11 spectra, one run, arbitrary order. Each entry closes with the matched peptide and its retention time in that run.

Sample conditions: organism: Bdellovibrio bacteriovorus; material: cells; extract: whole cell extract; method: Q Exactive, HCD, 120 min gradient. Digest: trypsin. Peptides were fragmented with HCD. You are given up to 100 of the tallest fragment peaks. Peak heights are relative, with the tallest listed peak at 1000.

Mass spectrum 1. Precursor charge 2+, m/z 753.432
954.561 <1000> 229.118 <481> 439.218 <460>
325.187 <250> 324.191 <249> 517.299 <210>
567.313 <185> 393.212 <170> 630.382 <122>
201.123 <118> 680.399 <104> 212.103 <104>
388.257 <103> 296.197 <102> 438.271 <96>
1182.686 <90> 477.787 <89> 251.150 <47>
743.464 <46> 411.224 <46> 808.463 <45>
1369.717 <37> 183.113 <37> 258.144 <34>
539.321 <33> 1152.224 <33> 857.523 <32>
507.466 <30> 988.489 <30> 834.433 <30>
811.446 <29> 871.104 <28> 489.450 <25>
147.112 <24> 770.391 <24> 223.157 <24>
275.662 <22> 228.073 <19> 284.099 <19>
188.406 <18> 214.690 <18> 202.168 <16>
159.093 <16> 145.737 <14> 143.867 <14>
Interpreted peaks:
mz,ion
147.112,y(1) +K
388.257,y(3) +LQ
517.299,y(4) +E
630.382,y(5) +I
743.464,y(6) +L
857.523,y(7) +N
954.561,y(8) +P
477.787,y(8)^2
1182.686,y(10) +DI
324.191,b(3) +[Gln->pyro-Glu]-QVI
439.218,b(4) +D
258.144,y(2)-17
183.113,a(2)
296.197,a(3)
411.224,a(4)
201.123,int ID-28
212.103,int PN
229.118,int ID
325.187,int IPN
438.271,int IPNL
567.313,int PNLIE
680.399,int PNLIEL
Match: [Gln->pyro-Glu]-QVIDIPNLIELQK [99%]
Eluted at 143.5 min

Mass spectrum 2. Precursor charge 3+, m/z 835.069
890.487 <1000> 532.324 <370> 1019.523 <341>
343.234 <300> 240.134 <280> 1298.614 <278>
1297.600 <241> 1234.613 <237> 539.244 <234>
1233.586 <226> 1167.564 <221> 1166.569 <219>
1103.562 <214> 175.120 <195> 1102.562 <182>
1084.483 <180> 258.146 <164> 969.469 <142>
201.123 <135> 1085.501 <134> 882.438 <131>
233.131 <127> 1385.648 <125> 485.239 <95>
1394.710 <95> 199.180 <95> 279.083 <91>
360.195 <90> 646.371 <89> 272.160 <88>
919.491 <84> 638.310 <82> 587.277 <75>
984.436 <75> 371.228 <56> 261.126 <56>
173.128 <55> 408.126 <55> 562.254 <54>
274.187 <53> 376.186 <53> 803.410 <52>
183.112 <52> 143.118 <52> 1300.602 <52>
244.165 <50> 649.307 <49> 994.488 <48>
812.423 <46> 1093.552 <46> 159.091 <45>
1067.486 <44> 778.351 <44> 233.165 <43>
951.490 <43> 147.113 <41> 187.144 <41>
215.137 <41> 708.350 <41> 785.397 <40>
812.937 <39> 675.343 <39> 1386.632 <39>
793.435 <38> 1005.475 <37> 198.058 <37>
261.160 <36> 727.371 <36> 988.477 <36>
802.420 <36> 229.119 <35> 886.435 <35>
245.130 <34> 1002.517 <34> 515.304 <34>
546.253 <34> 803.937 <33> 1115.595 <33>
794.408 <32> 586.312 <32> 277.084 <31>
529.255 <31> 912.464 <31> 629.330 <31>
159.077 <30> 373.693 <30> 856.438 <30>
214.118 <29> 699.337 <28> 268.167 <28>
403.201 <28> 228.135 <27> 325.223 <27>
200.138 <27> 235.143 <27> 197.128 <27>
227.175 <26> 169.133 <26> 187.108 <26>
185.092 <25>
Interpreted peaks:
mz,ion
147.113,y(1) +K
376.186,y(3) +ND
539.244,y(4) +Y
638.310,y(5) +V
785.397,y(6) +F
882.438,y(7) +P
969.469,y(8) +S
485.239,y(8)^2
1084.483,y(9) +D
1385.648,y(12) +DSV
261.126,b(2) +M[Oxidation]I
360.195,b(3) +V
562.254,b(5) +SD
675.343,b(6) +I
803.410,b(8) +AG
1005.475,b(10) +TT
1233.586,b(12) +ID
1067.486,y(9)-17
197.128,b(2)-64
886.435,b(9)-18
233.131,a(2)
Match: M[Oxidation]IVSDIAGTTIDSVDSPFVYNDK [99%]
Likely co-fragmented peptide: VTGIMM[Oxidation]EPFNPFLR/2 at m/z 834.42, with y(1) 175.120, b(2) 201.123, b(3) 258.146, b(4) 371.228, y(4) 532.324, y(5) 646.371, b(6) 649.307, b(7) 778.351, y(6) 793.435, y(7) 890.487, y(9) 1166.569, y(10) 1297.600
Eluted at 128.2 min

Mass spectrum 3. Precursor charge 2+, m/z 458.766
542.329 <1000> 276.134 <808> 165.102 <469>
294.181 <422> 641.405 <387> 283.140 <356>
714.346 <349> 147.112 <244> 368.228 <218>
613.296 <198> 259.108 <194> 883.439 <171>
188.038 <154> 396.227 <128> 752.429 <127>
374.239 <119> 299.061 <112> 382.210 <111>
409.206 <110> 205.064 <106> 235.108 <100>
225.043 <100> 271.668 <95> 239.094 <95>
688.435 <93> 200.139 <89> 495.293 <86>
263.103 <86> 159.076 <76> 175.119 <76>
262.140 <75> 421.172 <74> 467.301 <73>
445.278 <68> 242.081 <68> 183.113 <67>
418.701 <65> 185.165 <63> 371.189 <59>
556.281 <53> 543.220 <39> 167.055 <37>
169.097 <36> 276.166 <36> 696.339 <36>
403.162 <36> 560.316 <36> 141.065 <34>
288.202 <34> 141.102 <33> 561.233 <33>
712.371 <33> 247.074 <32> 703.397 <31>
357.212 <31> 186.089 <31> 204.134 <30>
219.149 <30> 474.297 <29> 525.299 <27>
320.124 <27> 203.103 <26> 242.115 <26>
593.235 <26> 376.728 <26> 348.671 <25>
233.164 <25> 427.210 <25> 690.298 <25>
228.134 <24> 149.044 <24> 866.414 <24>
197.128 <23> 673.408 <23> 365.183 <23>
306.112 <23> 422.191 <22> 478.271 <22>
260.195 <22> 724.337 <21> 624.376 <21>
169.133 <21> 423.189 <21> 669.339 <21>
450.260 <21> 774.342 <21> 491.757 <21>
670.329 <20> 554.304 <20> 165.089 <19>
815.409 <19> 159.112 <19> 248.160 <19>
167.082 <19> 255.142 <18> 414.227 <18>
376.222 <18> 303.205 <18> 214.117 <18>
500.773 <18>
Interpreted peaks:
mz,ion
147.112,y(1) +K
260.195,y(2) +I
374.239,y(3) +N
445.278,y(4) +A
542.329,y(5) +P
271.668,y(5)^2
276.134,b(2) +FQ
357.212,y(3)-17
525.299,y(5)-17
624.376,y(6)-17
752.429,y(7)-17
259.108,b(2)-17
283.140,int PAN
382.210,int VPAN
Match: FQVPANIK [99%]
Likely co-fragmented peptide: GM[Oxidation]TGFDFK/2 at m/z 459.70, with b(2) 205.064, y(2) 294.181, b(3) 306.112, y(3) 409.206, y(5) 613.296, y(6) 714.346
Eluted at 75.7 min

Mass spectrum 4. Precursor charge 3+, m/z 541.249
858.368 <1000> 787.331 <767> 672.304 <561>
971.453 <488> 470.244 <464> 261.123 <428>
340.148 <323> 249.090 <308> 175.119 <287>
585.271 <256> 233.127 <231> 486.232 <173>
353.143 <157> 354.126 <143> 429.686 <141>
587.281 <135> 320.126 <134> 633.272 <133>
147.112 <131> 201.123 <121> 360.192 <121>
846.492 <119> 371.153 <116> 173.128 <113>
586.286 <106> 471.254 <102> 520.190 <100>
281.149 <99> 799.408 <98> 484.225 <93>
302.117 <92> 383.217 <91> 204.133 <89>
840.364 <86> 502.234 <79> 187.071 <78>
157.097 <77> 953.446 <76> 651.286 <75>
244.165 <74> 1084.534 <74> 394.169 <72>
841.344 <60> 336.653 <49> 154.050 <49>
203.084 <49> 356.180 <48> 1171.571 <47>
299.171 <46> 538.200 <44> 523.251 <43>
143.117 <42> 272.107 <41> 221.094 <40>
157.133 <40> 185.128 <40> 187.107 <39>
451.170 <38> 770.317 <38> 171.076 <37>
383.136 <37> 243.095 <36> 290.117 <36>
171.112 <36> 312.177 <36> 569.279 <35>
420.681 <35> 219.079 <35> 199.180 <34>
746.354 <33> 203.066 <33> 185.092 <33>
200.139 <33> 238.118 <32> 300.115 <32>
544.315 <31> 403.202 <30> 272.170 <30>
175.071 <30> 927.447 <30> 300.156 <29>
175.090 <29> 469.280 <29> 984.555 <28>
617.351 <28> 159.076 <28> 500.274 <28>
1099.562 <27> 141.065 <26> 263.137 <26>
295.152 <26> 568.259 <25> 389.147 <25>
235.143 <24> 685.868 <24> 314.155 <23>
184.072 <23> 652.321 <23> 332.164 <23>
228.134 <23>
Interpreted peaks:
mz,ion
175.119,y(1) +R
312.177,y(2) +H
383.217,y(3) +A
470.244,y(4) +S
585.271,y(5) +D
672.304,y(6) +S
336.653,y(6)^2
787.331,y(7) +D
394.169,y(7)^2
858.368,y(8) +A
429.686,y(8)^2
971.453,y(9) +L
486.232,y(9)^2
1084.534,y(10) +I
1171.571,y(11) +S
586.286,y(11)^2
249.090,b(2) +M[Oxidation]T
320.126,b(3) +A
451.170,b(4) +M
538.200,b(5) +S
651.286,b(6) +I
295.152,y(2)-17
770.317,y(7)-17
840.364,y(8)-18
841.344,y(8)-17
420.681,y(8)-18^2
953.446,y(9)-18
185.092,b(2)-64
302.117,b(3)-18
520.190,b(5)-18
587.281,b(6)-64
633.272,b(6)-18
746.354,b(7)-18
221.094,a(2)
141.065,int SA-18
157.133,int LA-28
159.076,int SA
173.128,int SI-28
175.071,int DS-28
175.090,int AM-28
185.128,int LA
187.071,int AD
201.123,int SI
203.066,int DS
203.084,int AM
219.079,int MS
272.107,int AMS-18
290.117,int AMS
300.156,int LAD
314.155,int MSI-18
332.164,int MSI
403.202,int AMSI
Match: M[Oxidation]TAMSILADSDSAHR [99%]
Eluted at 74.7 min

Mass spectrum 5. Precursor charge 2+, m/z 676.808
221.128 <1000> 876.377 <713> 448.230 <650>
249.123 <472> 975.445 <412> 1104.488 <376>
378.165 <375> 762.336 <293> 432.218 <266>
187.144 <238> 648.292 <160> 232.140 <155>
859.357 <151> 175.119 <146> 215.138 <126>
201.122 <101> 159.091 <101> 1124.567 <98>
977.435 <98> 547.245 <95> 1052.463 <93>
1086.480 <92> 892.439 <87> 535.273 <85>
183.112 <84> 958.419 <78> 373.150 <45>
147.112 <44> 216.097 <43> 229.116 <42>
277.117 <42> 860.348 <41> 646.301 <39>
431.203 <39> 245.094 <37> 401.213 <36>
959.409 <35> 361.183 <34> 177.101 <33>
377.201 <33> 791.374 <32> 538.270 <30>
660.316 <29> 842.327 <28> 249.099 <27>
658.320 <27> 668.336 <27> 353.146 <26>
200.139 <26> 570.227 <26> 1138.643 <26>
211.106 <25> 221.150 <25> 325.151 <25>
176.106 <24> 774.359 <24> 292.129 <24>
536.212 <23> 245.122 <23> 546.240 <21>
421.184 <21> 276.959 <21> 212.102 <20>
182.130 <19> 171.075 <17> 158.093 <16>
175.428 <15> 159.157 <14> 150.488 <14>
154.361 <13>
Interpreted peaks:
mz,ion
175.119,y(1) +R
232.140,y(2) +G
361.183,y(3) +E
432.218,y(4) +A
547.245,y(5) +D
648.292,y(6) +T
762.336,y(7) +N
876.377,y(8) +N
975.445,y(9) +V
1104.488,y(10) +E
249.123,b(2) +TF
378.165,b(3) +E
158.093,y(1)-17
859.357,y(8)-17
958.419,y(9)-17
1086.480,y(10)-18
221.128,a(2)
201.122,int EV-28
211.106,int EV-18
216.097,int NT
229.116,int EV
277.117,int FE
Match: TFEVNNTDAEGR [99%]
Eluted at 59.0 min

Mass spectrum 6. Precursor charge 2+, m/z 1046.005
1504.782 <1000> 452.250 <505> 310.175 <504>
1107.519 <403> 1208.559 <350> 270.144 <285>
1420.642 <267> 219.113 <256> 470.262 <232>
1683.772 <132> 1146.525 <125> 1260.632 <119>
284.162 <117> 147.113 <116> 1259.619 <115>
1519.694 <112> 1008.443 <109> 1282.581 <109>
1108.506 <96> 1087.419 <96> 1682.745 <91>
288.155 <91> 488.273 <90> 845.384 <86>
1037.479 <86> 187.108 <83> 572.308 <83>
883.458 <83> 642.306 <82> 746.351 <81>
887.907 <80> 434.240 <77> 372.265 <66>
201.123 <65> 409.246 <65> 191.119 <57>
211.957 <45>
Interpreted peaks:
mz,ion
147.113,y(1) +K
310.175,y(2) +Y
409.246,y(3) +V
572.308,y(4) +Y
883.458,y(7) +PDV
219.113,b(2) +AF
845.384,b(8)
1008.443,b(9) +Y
1107.519,b(10) +V
1208.559,b(11) +T
1420.642,b(13) +PD
1519.694,b(14) +V
1682.745,b(15) +Y
191.119,a(2)
1037.479,precursor-17^2
187.108,int VS
201.123,int VT
Match: AFVSSDTHYVTPDVYVYK [99%]
Eluted at 100.8 min

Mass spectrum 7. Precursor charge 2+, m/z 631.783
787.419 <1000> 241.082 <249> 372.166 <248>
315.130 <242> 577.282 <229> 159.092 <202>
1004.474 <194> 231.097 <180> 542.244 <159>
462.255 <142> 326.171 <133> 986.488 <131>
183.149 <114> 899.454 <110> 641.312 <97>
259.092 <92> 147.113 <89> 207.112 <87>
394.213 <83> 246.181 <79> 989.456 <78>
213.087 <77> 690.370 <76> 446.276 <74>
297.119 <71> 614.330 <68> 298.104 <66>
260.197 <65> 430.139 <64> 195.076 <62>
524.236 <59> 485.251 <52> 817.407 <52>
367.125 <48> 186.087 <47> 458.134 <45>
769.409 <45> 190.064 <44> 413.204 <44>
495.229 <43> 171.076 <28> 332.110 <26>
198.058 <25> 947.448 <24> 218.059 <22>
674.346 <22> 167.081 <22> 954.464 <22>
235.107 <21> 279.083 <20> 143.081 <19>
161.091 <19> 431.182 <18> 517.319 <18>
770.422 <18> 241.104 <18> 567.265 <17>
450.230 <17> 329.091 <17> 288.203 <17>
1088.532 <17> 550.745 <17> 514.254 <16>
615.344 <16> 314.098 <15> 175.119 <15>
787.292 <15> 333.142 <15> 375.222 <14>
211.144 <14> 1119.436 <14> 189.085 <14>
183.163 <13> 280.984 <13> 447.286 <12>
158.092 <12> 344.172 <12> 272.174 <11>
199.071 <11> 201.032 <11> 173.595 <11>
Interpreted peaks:
mz,ion
147.113,y(1) +K
246.181,y(2) +V
375.222,y(3) +E
462.255,y(4) +S
577.282,y(5) +D
690.370,y(6) +I
787.419,y(7) +P
394.213,y(7)^2
947.448,y(8) +C[Carbamidomethyl]
1004.474,y(9) +G
567.265,y(10)^2 +E
259.092,b(2) +EE
769.409,y(7)-18
241.082,b(2)-18
298.104,b(3)-18
458.134,b(4)-18
231.097,a(2)
183.149,int PI-28
190.064,int GC[Carbamidomethyl]-28
211.144,int PI
218.059,int GC[Carbamidomethyl]
314.098,int DSE-18
326.171,int PID
332.110,int DSE
413.204,int PIDS
542.244,int PIDSE
641.312,int PIDSEV
Match: EEGC[Carbamidomethyl]PIDSEVK [99%]
Eluted at 56.4 min

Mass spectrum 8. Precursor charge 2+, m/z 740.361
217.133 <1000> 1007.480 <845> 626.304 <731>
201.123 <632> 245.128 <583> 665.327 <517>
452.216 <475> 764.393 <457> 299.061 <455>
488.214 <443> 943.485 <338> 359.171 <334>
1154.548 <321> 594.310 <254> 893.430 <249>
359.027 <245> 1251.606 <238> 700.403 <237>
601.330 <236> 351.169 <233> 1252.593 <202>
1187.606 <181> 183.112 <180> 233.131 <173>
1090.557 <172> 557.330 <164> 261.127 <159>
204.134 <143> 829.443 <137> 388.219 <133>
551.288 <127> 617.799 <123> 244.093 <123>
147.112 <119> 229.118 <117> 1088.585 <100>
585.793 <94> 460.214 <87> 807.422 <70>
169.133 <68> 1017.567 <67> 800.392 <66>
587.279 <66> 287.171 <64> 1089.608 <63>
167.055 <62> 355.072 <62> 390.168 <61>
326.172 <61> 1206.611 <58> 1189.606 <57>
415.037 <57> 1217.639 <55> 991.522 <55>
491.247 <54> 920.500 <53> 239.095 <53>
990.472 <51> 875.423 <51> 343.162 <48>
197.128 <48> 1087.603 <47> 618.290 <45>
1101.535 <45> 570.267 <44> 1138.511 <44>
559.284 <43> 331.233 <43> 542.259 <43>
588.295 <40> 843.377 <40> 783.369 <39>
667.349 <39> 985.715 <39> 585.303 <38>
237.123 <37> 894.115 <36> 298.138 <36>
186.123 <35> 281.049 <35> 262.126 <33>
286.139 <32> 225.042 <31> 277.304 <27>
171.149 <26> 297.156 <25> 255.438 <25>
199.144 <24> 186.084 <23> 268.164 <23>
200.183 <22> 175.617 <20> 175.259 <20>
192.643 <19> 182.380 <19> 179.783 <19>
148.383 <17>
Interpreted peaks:
mz,ion
147.112,y(1) +K
204.134,y(2) +G
351.169,y(3) +M[Oxidation]
452.216,y(4) +T
551.288,y(5) +V
665.327,y(6) +N
764.393,y(7) +V
893.430,y(8) +E
1007.480,y(9) +N
1154.548,y(10) +F
1251.606,y(11) +P
626.304,y(11)^2
229.118,b(2) +EV
326.172,b(3) +P
587.279,b(5) +FN
186.123,y(2)-18
287.171,y(3)-64
388.219,y(4)-64
601.330,y(6)-64
829.443,y(8)-64
875.423,y(8)-18
943.485,y(9)-64
1090.557,y(10)-64
1187.606,y(11)-64
201.123,a(2)
559.284,a(5)
169.133,int VP-28
197.128,int VP
217.133,int PF-28
244.093,int NE
245.128,int PF
343.162,int NEV
359.171,int PFN
488.214,int PFNE
Match: EVPFNEVNVTM[Oxidation]GK [99%]
Likely co-fragmented peptide: M[Oxidation]LEAGTSITPELAK/2 at m/z 738.89, with b(2) 261.127, y(3) 331.233, b(3) 390.168, y(5) 557.330, y(11) 1087.603
Eluted at 88.8 min

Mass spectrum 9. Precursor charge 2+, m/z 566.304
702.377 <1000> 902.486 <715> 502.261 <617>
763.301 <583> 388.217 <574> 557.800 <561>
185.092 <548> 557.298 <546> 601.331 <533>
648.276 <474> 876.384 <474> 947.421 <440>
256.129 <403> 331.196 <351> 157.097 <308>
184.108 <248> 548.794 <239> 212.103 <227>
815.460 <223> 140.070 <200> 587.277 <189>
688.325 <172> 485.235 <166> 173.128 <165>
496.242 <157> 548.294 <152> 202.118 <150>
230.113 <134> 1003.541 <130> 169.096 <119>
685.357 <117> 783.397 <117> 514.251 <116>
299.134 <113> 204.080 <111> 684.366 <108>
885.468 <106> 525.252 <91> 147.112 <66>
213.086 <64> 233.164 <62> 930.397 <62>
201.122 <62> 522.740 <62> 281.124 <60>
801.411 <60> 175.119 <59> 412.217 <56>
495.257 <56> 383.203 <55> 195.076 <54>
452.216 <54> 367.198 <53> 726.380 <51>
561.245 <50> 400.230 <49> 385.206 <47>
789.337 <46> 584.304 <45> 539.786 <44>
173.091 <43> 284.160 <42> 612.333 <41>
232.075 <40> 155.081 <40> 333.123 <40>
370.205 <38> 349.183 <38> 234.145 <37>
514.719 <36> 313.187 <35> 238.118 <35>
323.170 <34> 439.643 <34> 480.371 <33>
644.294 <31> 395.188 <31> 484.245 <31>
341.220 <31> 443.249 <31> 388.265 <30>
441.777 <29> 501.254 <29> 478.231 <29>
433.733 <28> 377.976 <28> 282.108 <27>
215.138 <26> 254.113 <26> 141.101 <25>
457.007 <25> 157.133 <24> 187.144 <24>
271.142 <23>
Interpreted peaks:
mz,ion
147.112,y(1) +K
234.145,y(2) +S
331.196,y(3) +P
388.217,y(4) +G
502.261,y(5) +N
601.331,y(6) +V
702.377,y(7) +T
815.460,y(8) +L
902.486,y(9) +S
1003.541,y(10) +T
230.113,b(2) +QT
801.411,b(8)
313.187,y(3)-18
370.205,y(4)-18
484.245,y(5)-18
485.235,y(5)-17
584.304,y(6)-17
684.366,y(7)-18
685.357,y(7)-17
885.468,y(9)-17
212.103,b(2)-18
213.086,b(2)-17
299.134,b(3)-18
412.217,b(4)-18
514.251,b(5)-17
612.333,b(6)-18
726.380,b(7)-18
783.397,b(8)-18
202.118,a(2)
557.298,precursor-18^2
155.081,int GP
157.097,int PS-28
173.128,int SL-28
185.092,int PS
187.144,int LT-28
201.122,int SL
215.138,int LT
271.142,int VNG
557.800,precursor-18^2 13C
Match: QTSLTVNGPSK [99%]
Eluted at 49.6 min

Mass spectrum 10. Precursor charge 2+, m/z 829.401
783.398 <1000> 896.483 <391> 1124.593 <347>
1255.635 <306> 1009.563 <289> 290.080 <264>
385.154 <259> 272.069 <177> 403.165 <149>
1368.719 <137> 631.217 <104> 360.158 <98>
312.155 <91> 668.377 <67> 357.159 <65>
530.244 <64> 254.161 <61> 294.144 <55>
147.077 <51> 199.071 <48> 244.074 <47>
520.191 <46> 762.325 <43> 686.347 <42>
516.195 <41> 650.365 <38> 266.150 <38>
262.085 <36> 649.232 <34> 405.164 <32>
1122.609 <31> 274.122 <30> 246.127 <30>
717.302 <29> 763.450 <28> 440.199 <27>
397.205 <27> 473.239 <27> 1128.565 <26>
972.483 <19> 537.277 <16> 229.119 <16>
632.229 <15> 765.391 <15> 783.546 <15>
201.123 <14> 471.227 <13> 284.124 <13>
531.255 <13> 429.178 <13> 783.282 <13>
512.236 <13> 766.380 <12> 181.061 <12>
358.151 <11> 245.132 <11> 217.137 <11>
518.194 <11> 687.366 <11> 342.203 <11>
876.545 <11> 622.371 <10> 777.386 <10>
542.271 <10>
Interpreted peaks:
mz,ion
530.244,y(5)
686.347,y(6) +R
783.398,y(7) +P
896.483,y(8) +L
1009.563,y(9) +L
1124.593,y(10) +D
1255.635,y(11) +M
1368.719,y(12) +L
290.080,b(2) +EC[Carbamidomethyl]
403.165,b(3) +L
649.232,b(5) +MD
229.119,y(2)-18
512.236,y(5)-18
765.391,y(7)-18
766.380,y(7)-17
272.069,b(2)-18
385.154,b(3)-18
516.195,b(4)-18
631.217,b(5)-18
262.085,a(2)
217.137,int LM-28
245.132,int LM
246.127,int C[Carbamidomethyl]L-28
254.161,int PR
274.122,int C[Carbamidomethyl]L
284.124,int PGE
342.203,int DLL
360.158,int LMD
397.205,int PGEL
405.164,int C[Carbamidomethyl]LM
473.239,int LMDL
520.191,int C[Carbamidomethyl]LMD
537.277,int PRPGE
650.365,int PRPGEL
Match: EC[Carbamidomethyl]LMDLLPRPGELD [99%]
Eluted at 134.5 min

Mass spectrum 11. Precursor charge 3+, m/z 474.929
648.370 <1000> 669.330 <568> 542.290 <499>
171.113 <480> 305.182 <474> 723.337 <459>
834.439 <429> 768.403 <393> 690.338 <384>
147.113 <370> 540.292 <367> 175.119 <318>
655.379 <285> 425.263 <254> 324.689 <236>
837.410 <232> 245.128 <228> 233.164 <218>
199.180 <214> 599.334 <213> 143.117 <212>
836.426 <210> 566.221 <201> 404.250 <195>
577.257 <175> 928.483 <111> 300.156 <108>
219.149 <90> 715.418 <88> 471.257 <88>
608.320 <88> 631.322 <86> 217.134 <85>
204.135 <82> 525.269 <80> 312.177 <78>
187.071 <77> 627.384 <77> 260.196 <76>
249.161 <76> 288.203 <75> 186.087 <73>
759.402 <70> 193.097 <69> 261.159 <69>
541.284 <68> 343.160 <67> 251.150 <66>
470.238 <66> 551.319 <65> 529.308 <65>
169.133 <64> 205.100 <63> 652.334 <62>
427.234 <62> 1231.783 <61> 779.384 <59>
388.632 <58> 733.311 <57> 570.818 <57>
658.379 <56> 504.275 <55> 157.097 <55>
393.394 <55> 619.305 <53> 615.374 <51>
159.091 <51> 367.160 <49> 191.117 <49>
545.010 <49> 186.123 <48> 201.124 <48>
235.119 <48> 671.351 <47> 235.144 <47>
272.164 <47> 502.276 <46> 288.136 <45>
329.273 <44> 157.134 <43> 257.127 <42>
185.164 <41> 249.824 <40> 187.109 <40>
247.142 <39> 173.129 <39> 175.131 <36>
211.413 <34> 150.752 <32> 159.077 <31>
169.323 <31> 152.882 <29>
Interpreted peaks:
mz,ion
175.119,y(1) +R
312.177,y(2) +H
425.263,y(3) +L
540.292,y(4) +D
669.330,y(5) +E
768.403,y(6) +V
186.123,b(2) +KG
471.257,b(5) +DVA
542.290,b(6) +A
655.379,b(7) +I
525.269,b(6)-17
627.384,a(7)
343.160,int GDVA
Match: KGDVAAIVEDLHR [99%]
Eluted at 77.3 min